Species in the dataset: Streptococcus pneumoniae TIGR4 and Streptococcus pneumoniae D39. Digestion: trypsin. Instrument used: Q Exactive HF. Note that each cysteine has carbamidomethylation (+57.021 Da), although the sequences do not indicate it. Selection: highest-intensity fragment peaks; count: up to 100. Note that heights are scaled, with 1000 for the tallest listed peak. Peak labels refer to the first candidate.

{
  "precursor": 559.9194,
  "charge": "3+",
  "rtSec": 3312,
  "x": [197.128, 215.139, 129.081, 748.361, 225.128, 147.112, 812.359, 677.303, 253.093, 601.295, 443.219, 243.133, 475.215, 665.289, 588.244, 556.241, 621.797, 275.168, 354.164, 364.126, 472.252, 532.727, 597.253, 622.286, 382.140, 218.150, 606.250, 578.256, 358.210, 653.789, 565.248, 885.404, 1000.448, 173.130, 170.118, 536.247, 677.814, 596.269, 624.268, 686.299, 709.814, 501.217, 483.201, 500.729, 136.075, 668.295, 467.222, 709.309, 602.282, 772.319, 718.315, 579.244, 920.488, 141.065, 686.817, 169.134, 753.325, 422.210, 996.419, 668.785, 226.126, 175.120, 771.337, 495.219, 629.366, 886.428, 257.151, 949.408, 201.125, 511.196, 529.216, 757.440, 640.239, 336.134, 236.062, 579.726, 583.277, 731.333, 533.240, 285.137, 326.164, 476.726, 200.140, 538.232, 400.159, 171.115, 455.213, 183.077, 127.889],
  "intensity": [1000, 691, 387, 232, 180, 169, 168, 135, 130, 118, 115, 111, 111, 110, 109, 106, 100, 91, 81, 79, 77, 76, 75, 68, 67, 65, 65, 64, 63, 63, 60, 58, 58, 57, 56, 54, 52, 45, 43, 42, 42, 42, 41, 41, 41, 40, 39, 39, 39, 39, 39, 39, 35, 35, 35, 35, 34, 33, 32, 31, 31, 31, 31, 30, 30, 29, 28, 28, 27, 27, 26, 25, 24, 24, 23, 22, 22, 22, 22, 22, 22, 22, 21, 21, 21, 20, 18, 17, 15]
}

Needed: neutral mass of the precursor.
1676.736 Da, where the mass equals 3 times (m/z − 1.00728).

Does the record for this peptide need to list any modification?
Reportable modification: yes; oxidation on M11.

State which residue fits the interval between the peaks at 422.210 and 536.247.
The spacing of 114.037 matches asparagine (N), whose residue mass is 114.043.

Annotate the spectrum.
147.112 y1 +K, 218.150 y2 +A, 275.168 y3 +G, 422.210 y4 +M(+15.99), 536.247 y5 +N, 665.289 y6 +E, 812.359 y7 +F, 949.408 y8 +H, 475.215 y8(2+), 532.727 y9(2+) +D, 597.253 y10(2+) +E, 653.789 y11(2+) +L, 718.315 y12(2+) +E, 243.133 b2 +EI, 200.140 y2-H2O, 201.125 y2-NH3, 358.210 y4-CH4SO, 472.252 y5-CH4SO, 601.295 y6-CH4SO, 748.361 y7-CH4SO, 1000.448 y9-CH4SO, 500.729 y9-CH4SO(2+), 565.248 y10-CH4SO(2+), 588.244 y10-H2O(2+), 709.309 y12-H2O(2+), 225.128 b2-H2O, 354.164 b3-H2O, 215.139 a2, 400.159 int(DHF), 495.219 int(LEDH), 709.814 y12-H2O(2+) M+1

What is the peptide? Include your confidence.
{"EIELEDHFENM(+15.99)GAK": "near certain, 99%"}

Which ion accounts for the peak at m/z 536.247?
Peak m/z 536.247 -> y5: the last 5 residues (NMGAK), charge 1+.

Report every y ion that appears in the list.
y1, y2, y3, y4, y5, y6, y7, y8, y9, y10, y11 and y12.